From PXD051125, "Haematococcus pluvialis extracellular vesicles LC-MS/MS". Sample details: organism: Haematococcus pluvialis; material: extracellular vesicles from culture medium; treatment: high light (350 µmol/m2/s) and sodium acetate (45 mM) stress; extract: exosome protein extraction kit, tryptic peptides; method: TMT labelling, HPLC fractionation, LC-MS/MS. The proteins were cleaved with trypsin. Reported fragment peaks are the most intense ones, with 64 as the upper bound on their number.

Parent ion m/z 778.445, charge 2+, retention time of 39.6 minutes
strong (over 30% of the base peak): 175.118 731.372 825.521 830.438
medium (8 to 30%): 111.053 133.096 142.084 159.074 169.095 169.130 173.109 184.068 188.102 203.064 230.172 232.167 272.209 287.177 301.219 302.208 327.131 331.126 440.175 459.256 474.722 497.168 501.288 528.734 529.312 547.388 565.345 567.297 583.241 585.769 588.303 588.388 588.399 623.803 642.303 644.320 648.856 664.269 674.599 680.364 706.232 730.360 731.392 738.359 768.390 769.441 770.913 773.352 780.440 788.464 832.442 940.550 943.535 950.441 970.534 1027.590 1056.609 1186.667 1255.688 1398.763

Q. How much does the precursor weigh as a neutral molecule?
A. Applying (m/z − 1.00728) × 2 yields 1554.875 Da.

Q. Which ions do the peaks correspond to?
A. 175.118 y1 | 230.172 intact tag | 529.312 b3 | 731.372 b5 | 769.441 parent-H2O++ | 825.521 y7 | 830.438 b6 | 940.550 y8 | 943.535 b7 | 1027.590 y9 | 1056.609 b8 | 1255.688 y11

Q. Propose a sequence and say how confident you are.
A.
* (+229.16)-ALDSDVIIEPVR - high

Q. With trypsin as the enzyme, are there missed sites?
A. No missed cleavages.